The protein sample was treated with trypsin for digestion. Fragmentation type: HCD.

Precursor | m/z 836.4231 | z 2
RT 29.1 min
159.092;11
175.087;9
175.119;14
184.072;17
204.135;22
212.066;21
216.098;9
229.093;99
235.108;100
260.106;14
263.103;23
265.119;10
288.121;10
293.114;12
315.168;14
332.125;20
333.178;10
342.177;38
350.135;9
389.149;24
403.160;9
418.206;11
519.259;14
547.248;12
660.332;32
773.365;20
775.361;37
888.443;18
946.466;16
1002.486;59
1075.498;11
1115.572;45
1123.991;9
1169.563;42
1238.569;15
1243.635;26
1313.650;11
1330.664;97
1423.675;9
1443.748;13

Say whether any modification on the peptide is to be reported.
Nope.

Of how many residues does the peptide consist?
14 residues long.

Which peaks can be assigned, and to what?
y1 175.12 | y3 418.21 | y4 547.25 | y5 660.33 | y6 775.36 | y7 888.44 | y8 1002.49 | y9 1115.57 | y10 1243.64 | y11 1330.66 | y12 1443.75 | b2 229.09 | b3 342.18 | b2-NH3 212.07 | internal-SQ 216.10 | internal-NIS 315.17

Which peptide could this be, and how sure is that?
NNISQLNIDLENER - 99%
Likely co-fragmented peptide: DFSAEYEEDGKYEGLQEWEGK, 3+, precursor 837.03. Ions: y2 204.14 | b2 263.10 | y3 333.18 | b3 350.14 | y4 519.26 | y8 946.47 | y10 1238.57